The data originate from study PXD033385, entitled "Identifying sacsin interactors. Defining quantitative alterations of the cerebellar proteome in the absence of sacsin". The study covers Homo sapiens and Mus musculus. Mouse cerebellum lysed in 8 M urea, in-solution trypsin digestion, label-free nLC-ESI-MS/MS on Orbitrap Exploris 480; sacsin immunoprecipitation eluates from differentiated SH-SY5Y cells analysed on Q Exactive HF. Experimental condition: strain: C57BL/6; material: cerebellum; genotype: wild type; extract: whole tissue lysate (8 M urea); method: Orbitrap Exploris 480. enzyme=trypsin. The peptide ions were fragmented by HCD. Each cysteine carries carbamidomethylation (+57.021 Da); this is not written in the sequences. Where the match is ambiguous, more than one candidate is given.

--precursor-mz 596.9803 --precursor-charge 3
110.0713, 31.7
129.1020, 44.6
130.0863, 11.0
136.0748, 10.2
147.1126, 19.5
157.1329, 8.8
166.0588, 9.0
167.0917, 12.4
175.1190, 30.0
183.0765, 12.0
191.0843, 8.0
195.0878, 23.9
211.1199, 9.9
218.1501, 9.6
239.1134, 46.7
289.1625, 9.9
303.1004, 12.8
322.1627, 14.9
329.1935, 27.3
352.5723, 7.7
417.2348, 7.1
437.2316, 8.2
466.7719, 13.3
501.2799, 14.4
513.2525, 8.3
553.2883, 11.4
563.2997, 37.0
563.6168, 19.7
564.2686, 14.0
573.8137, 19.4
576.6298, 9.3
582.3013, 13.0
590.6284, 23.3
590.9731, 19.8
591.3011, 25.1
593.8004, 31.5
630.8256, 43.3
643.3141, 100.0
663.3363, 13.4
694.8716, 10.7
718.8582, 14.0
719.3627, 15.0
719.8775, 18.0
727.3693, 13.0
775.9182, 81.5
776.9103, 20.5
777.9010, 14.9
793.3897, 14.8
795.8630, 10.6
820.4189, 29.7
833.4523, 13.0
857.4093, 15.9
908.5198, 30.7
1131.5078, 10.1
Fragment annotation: 110.0713 imm. H, 175.1190 y1, 211.1199 a2, 239.1134 b2, 289.1625 y2, 322.1627 y5^2+, 417.2348 b7^2+, 466.7719 b8^2+, 563.2997 y14^3+, 573.8137 b10^2+, 590.9731 precursor-H2O^3+, 591.3011 precursor-NH3^3+, 643.3141 y5, 775.9182 y13^2+, 833.4523 b7, 857.4093 y7
Best candidate: THLDRPLVVDPQENR (99%)
PTMs: none
Elemental formula: C76H125N25O25
Matched intensity: 43%
Bonds covered: 7 of 14
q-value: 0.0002
Precursor neutral mass: 1787.919 Da